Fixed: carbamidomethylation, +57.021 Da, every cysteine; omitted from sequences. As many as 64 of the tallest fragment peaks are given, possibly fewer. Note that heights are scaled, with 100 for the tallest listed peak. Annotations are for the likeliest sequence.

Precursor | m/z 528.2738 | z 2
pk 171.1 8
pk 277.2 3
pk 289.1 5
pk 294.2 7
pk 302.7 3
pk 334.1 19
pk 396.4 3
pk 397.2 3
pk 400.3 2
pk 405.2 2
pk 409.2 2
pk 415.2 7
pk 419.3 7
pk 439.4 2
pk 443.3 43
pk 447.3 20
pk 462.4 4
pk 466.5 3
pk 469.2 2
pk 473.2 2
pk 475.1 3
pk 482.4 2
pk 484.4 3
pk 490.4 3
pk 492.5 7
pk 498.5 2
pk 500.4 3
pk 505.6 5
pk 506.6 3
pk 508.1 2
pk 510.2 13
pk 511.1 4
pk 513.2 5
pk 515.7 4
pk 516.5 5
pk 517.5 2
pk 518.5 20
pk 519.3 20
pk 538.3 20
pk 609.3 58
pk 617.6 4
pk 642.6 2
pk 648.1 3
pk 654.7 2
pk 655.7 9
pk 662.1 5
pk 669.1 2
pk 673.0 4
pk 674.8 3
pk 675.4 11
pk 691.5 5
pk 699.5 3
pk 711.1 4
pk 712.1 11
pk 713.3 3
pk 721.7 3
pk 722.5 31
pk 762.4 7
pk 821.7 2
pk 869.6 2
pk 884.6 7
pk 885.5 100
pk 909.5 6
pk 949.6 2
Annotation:
294.2  y2 +FK
538.3  y4 +N[Deamidated]E
609.3  y5 +A
722.5  y6 +L
885.5  y7 +Y
443.3  y7++
171.1  b2 +AV
334.1  b3 +Y
447.3  b4 +L
518.5  b5 +A
762.4  b7 +N[Deamidated]E
909.5  b8 +F
277.2  y2-NH3
405.2  y3-H2O
500.4  b5-H2O
490.4  a5
Interpretation: AVYLAN[Deamidated]EFK (98%)
Modified residues: deamidation on N6 | Elemental formula: C50H74N10O15 | Calculated mass: 1054.5335 Da | Error: -0.4 ppm | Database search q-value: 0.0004 | Protein's organism: Bacillus subtilis | Neutral mass: 1054.533 Da | Stretches of unproven order: A1-V2, N6-E7

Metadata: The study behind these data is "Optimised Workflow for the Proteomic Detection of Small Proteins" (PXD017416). The sample derives from Bacillus subtilis subsp. subtilis str. 168. Recorded for this sample: strain: 168 trp+; material: cells; extract: trypsin digest; method: LTQ Orbitrap Elite, CID. The proteins underwent trypsin digestion. Fragmentation: CID. Fragments were measured at unit resolution, so match them within 0.5 m/z.